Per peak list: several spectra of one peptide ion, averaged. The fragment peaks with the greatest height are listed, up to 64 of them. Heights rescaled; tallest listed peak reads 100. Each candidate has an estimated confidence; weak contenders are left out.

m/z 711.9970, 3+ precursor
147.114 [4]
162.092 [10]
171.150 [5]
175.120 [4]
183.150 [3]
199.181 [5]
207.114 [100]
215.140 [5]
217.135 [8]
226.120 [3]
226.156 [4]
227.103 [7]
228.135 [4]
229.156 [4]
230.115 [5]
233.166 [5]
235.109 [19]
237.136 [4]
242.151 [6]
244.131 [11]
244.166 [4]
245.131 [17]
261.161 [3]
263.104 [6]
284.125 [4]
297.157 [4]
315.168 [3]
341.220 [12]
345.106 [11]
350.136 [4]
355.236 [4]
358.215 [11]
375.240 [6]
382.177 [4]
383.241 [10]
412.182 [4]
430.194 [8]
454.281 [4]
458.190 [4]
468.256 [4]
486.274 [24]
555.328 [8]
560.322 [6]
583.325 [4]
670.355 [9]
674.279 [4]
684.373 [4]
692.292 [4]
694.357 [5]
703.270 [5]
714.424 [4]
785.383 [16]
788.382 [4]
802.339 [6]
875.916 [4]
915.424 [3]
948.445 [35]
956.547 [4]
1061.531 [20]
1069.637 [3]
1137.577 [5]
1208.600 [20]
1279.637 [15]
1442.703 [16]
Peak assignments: y1 +K at 147.11, y3 +HV at 383.24, y4 +A at 454.28, y5 +T at 555.33, y6 +D at 670.36, y7 +D at 785.38, y8 +Y at 948.45, y9 +L at 1061.53, y10 +F at 1208.60, y11 +A at 1279.64, y12 +Y at 1442.70, b2 +SF at 235.11, b3 +D at 350.14, b7 at 692.29, y2-NH3 at 229.16, b7-H2O at 674.28, a2 at 207.11, internal FL-CO at 233.17, internal HV at 237.14, internal FL at 261.16, internal FD at 263.10, internal DGDG at 345.11, internal YAF at 382.18
Rank 1: SFDGDGIYAFLYDDTAHVK, probability 99%
Formula: C98H136N22O32 | Theoretical neutral mass: 2132.9691 Da | Order taken from the database: S1-F2, G4-I7, H17-V18

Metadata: The sample originates from Escherichia coli. The experiment used HCD for fragmentation.